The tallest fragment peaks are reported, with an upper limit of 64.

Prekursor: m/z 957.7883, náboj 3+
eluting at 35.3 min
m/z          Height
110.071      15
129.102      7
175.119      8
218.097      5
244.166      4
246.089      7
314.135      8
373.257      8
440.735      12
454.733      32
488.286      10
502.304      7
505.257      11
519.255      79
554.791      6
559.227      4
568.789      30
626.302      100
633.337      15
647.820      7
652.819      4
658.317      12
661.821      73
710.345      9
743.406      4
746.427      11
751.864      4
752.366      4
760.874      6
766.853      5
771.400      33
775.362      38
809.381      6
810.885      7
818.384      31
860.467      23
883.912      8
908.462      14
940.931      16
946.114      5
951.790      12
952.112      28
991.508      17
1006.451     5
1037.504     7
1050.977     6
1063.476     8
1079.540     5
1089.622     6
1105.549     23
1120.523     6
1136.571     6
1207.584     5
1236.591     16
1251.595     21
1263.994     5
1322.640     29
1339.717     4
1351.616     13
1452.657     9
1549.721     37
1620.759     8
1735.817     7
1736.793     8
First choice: TDREGVLHEVDAPTDMNMNLMEVVR - 99%
Molecular formula: C118H195N35O42S3; Calculated monoisotopic mass: 2870.3361 Da; Precursor mass error: +2.4 ppm; Share of listed intensity explained: 89%; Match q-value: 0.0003; From protein: Ferredoxin (Celly_0878, F0RD23); Protein's organism: Cellulophaga lytica; Neutral mass: 2870.343 Da; Cleavage: one end was not made by the enzyme; Residues the ladder does not order: T1-V6
Fragment matches: immonium H = 110.07; y1 = 175.12; internal-MN-CO = 218.10; internal-MN = 246.09; internal-PTD = 314.14; y3 = 373.26; b8(2+) = 454.73; y4 = 502.30; b9(2+) = 519.26; b10(2+) = 568.79; b11(2+) = 626.30; y5 = 633.34; b12-H2O(2+) = 652.82; b6 = 658.32; b12(2+) = 661.82; b13(2+) = 710.35; a7 = 743.41; y6 = 746.43; b14-H2O(2+) = 751.86; b14-NH3(2+) = 752.37; b14(2+) = 760.87; y13-NH3(2+) = 766.85; b7 = 771.40; y13(2+) = 775.36; b15-H2O(2+) = 809.38; y14(2+) = 810.89; b15(2+) = 818.38; y7 = 860.47; b16(2+) = 883.91; b8 = 908.46; b17(2+) = 940.93; precursor-H2O(3+) = 951.79; precursor-NH3(3+) = 952.11; y8 = 991.51; b18(2+) = 1006.45; b9 = 1037.50; y18(2+) = 1050.98; b19(2+) = 1063.48; y9 = 1105.55; b10 = 1136.57; y10 = 1236.59; b11 = 1251.60; b12 = 1322.64; y11 = 1351.62; y12 = 1452.66; y13 = 1549.72; y14 = 1620.76

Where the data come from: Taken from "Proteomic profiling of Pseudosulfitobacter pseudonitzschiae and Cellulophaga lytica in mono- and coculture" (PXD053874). The study's record names Cellulophaga lytica and Pseudosulfitobacter pseudonitzschiae. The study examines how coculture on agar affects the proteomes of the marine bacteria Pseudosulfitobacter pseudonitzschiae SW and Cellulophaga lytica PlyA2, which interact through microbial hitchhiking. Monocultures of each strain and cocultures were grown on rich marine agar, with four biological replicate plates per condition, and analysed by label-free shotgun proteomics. Conditions of this sample: material: cells from agar colonies; medium: RMAR agar (1.2% agar). Proteins were cut into peptides with trypsin. Data were collected with HCD fragmentation on Orbitrap Exploris 480.